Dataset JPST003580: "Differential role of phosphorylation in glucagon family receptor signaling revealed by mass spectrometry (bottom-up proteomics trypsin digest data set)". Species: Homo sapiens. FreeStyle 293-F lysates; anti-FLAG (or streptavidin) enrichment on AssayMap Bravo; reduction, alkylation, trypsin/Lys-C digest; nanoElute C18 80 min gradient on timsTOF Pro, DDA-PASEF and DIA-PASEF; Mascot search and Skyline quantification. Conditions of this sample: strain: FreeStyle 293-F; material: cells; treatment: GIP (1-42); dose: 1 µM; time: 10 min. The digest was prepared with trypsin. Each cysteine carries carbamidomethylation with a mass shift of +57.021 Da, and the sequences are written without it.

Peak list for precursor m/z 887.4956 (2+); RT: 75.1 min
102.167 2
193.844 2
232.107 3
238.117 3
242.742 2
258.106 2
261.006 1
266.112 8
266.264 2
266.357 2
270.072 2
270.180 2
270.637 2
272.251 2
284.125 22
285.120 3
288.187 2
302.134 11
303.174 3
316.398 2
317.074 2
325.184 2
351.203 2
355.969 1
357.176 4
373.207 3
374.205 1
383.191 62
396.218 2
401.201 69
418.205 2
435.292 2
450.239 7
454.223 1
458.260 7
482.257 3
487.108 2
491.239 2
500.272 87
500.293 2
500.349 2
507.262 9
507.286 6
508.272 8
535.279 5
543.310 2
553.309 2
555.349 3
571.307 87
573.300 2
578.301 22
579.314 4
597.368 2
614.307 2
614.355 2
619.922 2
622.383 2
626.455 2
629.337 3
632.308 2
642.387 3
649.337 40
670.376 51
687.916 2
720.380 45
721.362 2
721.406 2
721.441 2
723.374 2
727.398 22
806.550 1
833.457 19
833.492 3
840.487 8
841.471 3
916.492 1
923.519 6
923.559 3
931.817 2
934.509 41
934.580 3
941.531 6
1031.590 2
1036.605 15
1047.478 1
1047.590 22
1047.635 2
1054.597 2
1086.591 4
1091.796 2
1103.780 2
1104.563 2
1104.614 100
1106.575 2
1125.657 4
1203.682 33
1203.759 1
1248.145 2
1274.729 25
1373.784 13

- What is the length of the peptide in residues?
  It has 19 residues.

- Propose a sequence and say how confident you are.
  [Acetyl]-ASTVVAVGLTIAAAGFAGR (prob. 99%)

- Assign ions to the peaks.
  [(303.17, "y3"), (450.24, "y4"), (507.26, "y5"), (578.30, "y6"), (649.34, "y7"), (720.38, "y8"), (833.46, "y9"), (934.51, "y10"), (1047.59, "y11"), (1104.61, "y12"), (1203.68, "y13"), (1274.73, "y14"), (1373.78, "y15"), (302.13, "b3"), (401.20, "b4"), (500.27, "b5"), (571.31, "b6"), (670.38, "b7"), (727.40, "b8"), (840.49, "b9"), (941.53, "b10"), (1054.60, "b11"), (1125.66, "b12"), (632.31, "y7-17"), (916.49, "y10-18"), (1086.59, "y12-18"), (284.13, "b3-18"), (383.19, "b4-18"), (482.26, "b5-18"), (553.31, "b6-18"), (923.52, "b10-18"), (1036.61, "b11-18"), (373.21, "a4"), (543.31, "a6"), (270.18, "int(VVA)")]

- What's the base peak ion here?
  What appears at m/z 1104.614 is y12, namely the last 12 residues (GLTIAAAGFAGR), charge 1+.

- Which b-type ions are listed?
  b3, b4, b5, b6, b7, b8, b9, b10, b11 and b12.

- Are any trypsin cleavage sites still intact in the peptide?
  It has none.